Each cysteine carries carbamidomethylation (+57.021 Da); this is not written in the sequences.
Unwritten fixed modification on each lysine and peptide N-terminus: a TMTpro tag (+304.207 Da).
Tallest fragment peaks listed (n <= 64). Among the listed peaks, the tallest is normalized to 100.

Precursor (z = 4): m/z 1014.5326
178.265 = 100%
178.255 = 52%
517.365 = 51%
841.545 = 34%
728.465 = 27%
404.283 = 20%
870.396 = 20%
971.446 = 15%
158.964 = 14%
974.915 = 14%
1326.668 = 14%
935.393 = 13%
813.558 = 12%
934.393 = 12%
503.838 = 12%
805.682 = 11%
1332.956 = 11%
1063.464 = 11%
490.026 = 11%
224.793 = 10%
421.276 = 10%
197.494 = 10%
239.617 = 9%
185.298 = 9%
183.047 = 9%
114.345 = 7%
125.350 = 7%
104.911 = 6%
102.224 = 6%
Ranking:
  VIPNLPSEGQPALVEIHSLETLLQHTPEQEEM[Oxidation]R: uncertain, 60%
Neutral mass: 4054.101 Da
Fragment matches: 934.393 y7 | 404.283 b1 | 517.365 b2 | 728.465 b4 | 841.545 b5 | 971.446 y8-CH4SO | 870.396 y14-NH3^2 | 935.393 y7 iso1

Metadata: The sample is from Mus musculus. Conditions of this sample: material: heart. Digestion enzyme: trypsin. The mass spectrometer used was Orbitrap Fusion Lumos, with HCD as the fragmentation method.